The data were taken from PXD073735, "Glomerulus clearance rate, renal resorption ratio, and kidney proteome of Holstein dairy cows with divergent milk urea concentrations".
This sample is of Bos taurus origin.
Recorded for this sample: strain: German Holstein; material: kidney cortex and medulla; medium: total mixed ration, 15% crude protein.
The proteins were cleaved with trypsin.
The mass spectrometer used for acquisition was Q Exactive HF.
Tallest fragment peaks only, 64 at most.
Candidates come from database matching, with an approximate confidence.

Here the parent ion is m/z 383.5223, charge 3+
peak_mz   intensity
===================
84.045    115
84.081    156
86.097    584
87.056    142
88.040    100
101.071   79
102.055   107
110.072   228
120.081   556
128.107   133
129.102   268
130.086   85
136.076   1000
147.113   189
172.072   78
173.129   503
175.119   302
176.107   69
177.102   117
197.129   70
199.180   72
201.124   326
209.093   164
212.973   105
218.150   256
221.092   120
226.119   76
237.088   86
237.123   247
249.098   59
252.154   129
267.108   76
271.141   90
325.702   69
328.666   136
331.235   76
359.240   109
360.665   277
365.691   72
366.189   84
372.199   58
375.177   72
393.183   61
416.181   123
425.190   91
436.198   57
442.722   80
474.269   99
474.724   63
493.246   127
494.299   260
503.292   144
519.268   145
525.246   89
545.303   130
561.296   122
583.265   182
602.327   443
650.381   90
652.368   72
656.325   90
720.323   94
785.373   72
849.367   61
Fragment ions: 175.119 y_1 +R; 436.198 y_3 +M(ox)N; 583.265 y_4 +F; 720.323 y_5 +H; 360.665 y_5^2; 849.367 y_6 +E; 425.190 y_6^2; 474.724 y_7^2 +V; 525.246 y_8^2 +T; 201.124 b_2 +VT; 372.199 y_3-CH4SO; 519.268 y_4-CH4SO; 656.325 y_5-CH4SO; 328.666 y_5-CH4SO^2; 785.373 y_6-CH4SO; 416.181 y_6-H2O^2; 442.722 y_7-CH4SO^2; 493.246 y_8-CH4SO^2; 173.129 a_2; 84.045 immonium E-H2O; 87.056 immonium N; 102.055 immonium E; 110.072 immonium H; 120.081 immonium F
Likeliest peptide: VTVEHFM(ox)NR (0.99)
PTMs: oxidation on M7 | Chemical formula: C49H77N15O15S | Theoretical neutral mass: 1147.5444 Da | Precursor mass error: +0.6 ppm | Explained intensity: 39% | Protein's organism: Bos taurus | Order not fixed by the main ion series: M7-N8
Likely co-fragmented peptide: YGADALR (2+, m/z 383.20): 221.092 b_2; 359.240 y_3; 474.269 y_4; 545.303 y_5; 602.327 y_6